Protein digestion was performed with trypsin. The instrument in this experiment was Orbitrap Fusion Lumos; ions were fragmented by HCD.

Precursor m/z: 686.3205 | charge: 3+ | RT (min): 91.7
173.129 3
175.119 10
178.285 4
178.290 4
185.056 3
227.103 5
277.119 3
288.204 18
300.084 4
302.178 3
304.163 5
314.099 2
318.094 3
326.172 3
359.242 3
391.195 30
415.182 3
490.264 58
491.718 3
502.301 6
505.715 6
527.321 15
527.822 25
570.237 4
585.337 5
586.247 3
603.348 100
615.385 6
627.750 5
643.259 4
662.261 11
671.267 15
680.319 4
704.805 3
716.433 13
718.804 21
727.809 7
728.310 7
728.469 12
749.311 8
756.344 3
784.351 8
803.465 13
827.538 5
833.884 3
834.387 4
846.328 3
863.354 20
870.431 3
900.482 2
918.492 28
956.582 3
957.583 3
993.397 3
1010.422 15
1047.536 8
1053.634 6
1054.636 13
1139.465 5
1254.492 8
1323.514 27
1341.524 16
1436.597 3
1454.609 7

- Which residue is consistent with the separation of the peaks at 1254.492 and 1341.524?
  The difference is 87.032, which corresponds to serine (S), residue mass 87.032.

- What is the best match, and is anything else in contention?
  MPWNGYNFEDSILVSER
Estimated probability: 90%
Also possible: PMWNGYNFEDSILVSER [10%]

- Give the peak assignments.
  175.119: y1
277.119: int(FE)
302.178: y5²⁺
304.163: y2
391.195: y3
415.182: b3
490.264: y4
585.337: y5-H2O
586.247: b5
603.348: y5
680.319: precursor-H2O³⁺
716.433: y6
749.311: b6
803.465: y7
846.328: b7-NH3
863.354: b7
900.482: y8-H2O
918.492: y8
993.397: b8-NH3
1010.422: b8
1047.536: y9
1139.465: b9
1254.492: b10
1323.514: b11-H2O
1341.524: b11
1436.597: b12-H2O
1454.609: b12

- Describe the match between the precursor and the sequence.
  That is an error of +1.8 ppm, since the calculated m/z is 686.3193.

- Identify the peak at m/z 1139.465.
  The peak at m/z 1139.465 is the ion b9, which here means the first 9 residues (MPWNGYNFE), charge 1+.

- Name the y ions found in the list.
  y1, y2, y3, y4, y5, y6, y7, y8 and y9.